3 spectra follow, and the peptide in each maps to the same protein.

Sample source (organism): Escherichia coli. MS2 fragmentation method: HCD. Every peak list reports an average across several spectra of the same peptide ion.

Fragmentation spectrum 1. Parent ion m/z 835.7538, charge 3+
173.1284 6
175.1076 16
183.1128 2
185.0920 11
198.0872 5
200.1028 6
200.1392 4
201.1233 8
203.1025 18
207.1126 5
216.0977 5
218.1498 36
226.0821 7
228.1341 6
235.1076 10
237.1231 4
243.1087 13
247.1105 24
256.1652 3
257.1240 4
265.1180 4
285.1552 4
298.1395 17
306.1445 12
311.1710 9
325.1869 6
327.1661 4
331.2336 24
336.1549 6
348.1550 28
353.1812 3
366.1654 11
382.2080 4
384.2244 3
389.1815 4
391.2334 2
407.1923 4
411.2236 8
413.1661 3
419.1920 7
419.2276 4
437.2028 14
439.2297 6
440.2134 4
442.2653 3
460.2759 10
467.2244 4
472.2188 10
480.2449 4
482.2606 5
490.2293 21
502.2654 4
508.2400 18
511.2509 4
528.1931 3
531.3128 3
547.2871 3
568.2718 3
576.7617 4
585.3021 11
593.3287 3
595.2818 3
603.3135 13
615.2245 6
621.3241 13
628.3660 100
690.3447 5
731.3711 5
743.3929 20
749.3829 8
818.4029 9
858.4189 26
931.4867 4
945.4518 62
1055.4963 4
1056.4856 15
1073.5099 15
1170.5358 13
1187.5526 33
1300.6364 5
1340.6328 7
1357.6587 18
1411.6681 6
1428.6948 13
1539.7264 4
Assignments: 218.1498 = y2; 331.2336 = y3; 460.2759 = y4; 531.3128 = y5; 628.3660 = y6; 743.3929 = y7; 858.4189 = y8; 945.4518 = y9; 1073.5099 = y10; 1187.5526 = y11; 1300.6364 = y12; 1357.6587 = y13; 1428.6948 = y14; 203.1025 = b2; 366.1654 = b3; 437.2028 = b4; 508.2400 = b5; 621.3241 = b6; 749.3829 = b7; 200.1392 = y2-H2O; 201.1233 = y2-NH3; 442.2653 = y4-H2O; 1055.4963 = y10-H2O; 1056.4856 = y10-NH3; 1170.5358 = y11-NH3; 1340.6328 = y13-NH3; 1411.6681 = y14-NH3; 1539.7264 = y15-NH3; 185.0920 = b2-H2O; 348.1550 = b3-H2O; 419.1920 = b4-H2O; 490.2293 = b5-H2O; 603.3135 = b6-H2O; 731.3711 = b7-H2O; 818.4029 = b8-H2O; 931.4867 = b9-H2O; 175.1076 = a2; 480.2449 = a5; 593.3287 = a6; 198.0872 = internal QS-H2O; 200.1028 = internal QA; 207.1126 = internal YA-CO; 216.0977 = internal QS; 228.1341 = internal LN; 235.1076 = internal YA; 237.1231 = internal TY-CO; 243.1087 = internal NQ; 247.1105 = internal TY-H2O; 256.1652 = internal AAL; 257.1240 = internal QAG; 265.1180 = internal TY; 285.1552 = internal GLN; 298.1395 = internal PAE; 306.1445 = internal YAA; 336.1549 = internal TYA; 384.2244 = internal AALQ; 407.1923 = internal TYAA; 411.2236 = internal PAEI; 413.1661 = internal DPAE; 419.2276 = internal YAAL; 482.2606 = internal PAEIA
Possible sequences: {"TTYAALQSLQAGLNQSDDPAEIAK": "near certain, 99%"}

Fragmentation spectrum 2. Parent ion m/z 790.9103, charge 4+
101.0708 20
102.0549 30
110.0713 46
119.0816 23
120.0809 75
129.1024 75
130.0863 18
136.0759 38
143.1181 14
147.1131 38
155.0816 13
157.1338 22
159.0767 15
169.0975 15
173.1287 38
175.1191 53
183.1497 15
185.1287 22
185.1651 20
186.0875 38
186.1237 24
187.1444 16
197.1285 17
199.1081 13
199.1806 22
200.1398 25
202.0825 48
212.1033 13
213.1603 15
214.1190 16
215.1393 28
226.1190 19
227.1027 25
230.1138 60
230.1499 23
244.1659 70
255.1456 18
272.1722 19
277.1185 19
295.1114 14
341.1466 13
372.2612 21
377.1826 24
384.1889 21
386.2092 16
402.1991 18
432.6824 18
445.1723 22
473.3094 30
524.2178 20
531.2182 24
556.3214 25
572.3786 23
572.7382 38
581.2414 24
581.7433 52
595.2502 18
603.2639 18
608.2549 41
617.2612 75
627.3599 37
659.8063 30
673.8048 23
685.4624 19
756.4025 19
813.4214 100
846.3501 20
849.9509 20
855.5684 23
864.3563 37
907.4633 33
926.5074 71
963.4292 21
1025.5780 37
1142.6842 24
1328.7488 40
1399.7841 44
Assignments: 147.1131 = y1; 244.1659 = y2; 372.2612 = y3; 473.3094 = y4; 572.3786 = y5; 685.4624 = y6; 855.5684 = y8; 1142.6842 = y11; 1328.7488 = y13; 1399.7841 = y14; 230.1138 = b2; 377.1826 = b3; 524.2178 = b4; 581.2414 = b5; 864.3563 = b8; 963.4292 = b9; 129.1024 = y1-H2O; 130.0863 = y1-NH3; 627.3599 = y12-H2O^2+; 212.1033 = b2-H2O; 846.3501 = b8-H2O; 341.1466 = internal GPEG; 386.2092 = internal SNIA; 402.1991 = internal SLSN; 101.0708 = immonium Q; 102.0549 = immonium E; 120.0809 = immonium F
Possible sequences: {"TQFM[+15.9949]GPEGVANVSLSNIAGESAEGLLVTKPK": "near certain, 99%"}

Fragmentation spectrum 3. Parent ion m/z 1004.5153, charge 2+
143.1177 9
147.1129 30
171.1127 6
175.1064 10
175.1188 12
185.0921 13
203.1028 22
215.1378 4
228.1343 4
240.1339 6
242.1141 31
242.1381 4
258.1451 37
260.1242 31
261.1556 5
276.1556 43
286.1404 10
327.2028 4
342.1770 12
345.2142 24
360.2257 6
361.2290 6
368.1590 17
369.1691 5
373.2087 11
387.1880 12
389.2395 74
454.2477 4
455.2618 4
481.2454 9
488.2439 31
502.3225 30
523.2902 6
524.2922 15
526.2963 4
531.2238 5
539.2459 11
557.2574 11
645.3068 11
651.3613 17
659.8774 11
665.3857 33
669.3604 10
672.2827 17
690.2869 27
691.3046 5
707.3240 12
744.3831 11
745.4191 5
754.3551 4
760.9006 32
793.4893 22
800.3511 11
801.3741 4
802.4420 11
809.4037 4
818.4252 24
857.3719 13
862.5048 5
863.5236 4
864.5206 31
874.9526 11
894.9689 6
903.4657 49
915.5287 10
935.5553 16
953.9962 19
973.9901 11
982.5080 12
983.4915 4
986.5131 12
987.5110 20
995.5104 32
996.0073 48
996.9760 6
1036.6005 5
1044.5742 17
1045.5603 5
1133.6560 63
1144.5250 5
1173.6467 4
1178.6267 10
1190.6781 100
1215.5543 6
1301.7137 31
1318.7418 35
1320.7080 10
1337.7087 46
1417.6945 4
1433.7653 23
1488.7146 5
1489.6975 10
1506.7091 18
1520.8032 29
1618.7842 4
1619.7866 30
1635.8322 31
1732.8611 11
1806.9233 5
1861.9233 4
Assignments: 147.1129 = y1; 276.1556 = y2; 389.2395 = y3; 502.3225 = y4; 665.3857 = y5; 793.4893 = y6; 864.5206 = y7; 935.5553 = y8; 1036.6005 = y9; 1133.6560 = y10; 1190.6781 = y11; 1318.7418 = y12; 659.8774 = y12^2+; 1433.7653 = y13; 1520.8032 = y14; 760.9006 = y14^2+; 1635.8322 = y15; 818.4252 = y15^2+; 874.9526 = y16^2+; 903.4657 = y17^2+; 953.9962 = y18^2+; 203.1028 = b2; 260.1242 = b3; 373.2087 = b4; 488.2439 = b5; 690.2869 = b7; 1144.5250 = b12; 1215.5543 = b13; 1506.7091 = b15; 1619.7866 = b16; 1732.8611 = b17; 1861.9233 = b18; 258.1451 = y2-H2O; 1173.6467 = y11-NH3; 1301.7137 = y12-NH3; 651.3613 = y12-NH3^2+; 1618.7842 = y15-NH3; 809.4037 = y15-H2O^2+; 894.9689 = y17-NH3^2+; 185.0921 = b2-H2O; 242.1141 = b3-H2O; 557.2574 = b6-H2O; 672.2827 = b7-H2O; 800.3511 = b8-H2O; 857.3719 = b9-H2O; 1488.7146 = b15-H2O; 1489.6975 = b15-NH3; 175.1064 = a2; 345.2142 = a4; 995.5104 = p-H2O^2+; 996.0073 = p-NH3^2+; 143.1177 = internal GL-CO; 171.1127 = internal GL; 286.1404 = internal GLD; 387.1880 = internal TGLD
Possible sequences: {"TTGLDSDQGPTAAKYILEK": "near certain, 99%"}

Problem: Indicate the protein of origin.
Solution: Leu/Ile/Val-binding protein (livJ, P0AD96).

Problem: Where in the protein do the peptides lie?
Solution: TTGLDSDQGPTAAKYILEK (140-158), TQFMGPEGVANVSLSNIAGESAEGLLVTKPK (243-273), TTYAALQSLQAGLNQSDDPAEIAK (302-325).

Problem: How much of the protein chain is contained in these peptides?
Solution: 74 of the 367 residues, or 20%.